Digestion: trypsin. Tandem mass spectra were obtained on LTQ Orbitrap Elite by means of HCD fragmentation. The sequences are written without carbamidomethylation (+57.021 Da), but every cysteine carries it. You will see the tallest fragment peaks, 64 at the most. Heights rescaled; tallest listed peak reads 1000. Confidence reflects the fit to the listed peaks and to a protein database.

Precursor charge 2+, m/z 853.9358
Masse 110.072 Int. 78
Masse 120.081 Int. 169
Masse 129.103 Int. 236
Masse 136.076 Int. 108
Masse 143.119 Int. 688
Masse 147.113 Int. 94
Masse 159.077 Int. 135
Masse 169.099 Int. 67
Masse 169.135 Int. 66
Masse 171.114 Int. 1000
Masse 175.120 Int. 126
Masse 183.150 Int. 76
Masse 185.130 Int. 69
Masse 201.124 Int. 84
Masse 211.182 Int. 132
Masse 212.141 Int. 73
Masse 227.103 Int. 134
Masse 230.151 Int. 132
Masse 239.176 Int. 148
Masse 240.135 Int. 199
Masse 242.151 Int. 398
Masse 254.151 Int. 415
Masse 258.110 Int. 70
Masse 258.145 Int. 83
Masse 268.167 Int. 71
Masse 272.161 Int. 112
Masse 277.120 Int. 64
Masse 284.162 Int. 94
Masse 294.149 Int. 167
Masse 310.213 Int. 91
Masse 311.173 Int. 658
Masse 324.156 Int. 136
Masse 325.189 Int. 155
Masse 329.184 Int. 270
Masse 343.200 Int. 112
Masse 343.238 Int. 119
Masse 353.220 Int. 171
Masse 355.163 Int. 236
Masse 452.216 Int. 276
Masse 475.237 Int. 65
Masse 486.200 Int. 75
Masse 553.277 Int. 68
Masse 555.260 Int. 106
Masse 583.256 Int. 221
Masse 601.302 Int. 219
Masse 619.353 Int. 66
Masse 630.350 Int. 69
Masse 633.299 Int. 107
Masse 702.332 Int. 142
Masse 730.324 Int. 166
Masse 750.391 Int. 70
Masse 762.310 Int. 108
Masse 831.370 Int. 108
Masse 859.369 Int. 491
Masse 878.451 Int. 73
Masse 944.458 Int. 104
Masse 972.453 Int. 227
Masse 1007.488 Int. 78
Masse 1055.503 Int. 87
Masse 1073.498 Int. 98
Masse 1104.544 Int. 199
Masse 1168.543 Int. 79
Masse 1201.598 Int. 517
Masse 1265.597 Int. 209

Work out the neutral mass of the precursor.
(m/z − 1.00728) × 2 = 1705.857 Da.

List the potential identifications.
AVASLPPEQMFELM[Oxidation]K
Match probability: 98%

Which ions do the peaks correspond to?
120.081 is immonium F | 129.103 is y1-H2O | 143.119 is a2 | 147.113 is y1 | 171.114 is b2 | 230.151 is y2-CH4SO | 240.135 is int VAS-H2O | 242.151 is b3 | 254.151 is int ASL-H2O | 258.145 is int VAS | 272.161 is int ASL | 277.120 is y2-NH3 | 294.149 is y2 | 311.173 is b4-H2O | 324.156 is int PPE | 329.184 is b4 | 343.238 is y3-CH4SO | 355.163 is int PEQ | 452.216 is int PPEQ | 583.256 is int PPEQM | 601.302 is y10-CH4SO++ | 633.299 is y10++ | 730.324 is int PPEQMF | 750.391 is y6-CH4SO | 878.451 is y7-CH4SO | 1007.488 is b10-NH3 | 1104.544 is y9-CH4SO | 1168.543 is y9 | 1201.598 is y10-CH4SO | 1265.597 is y10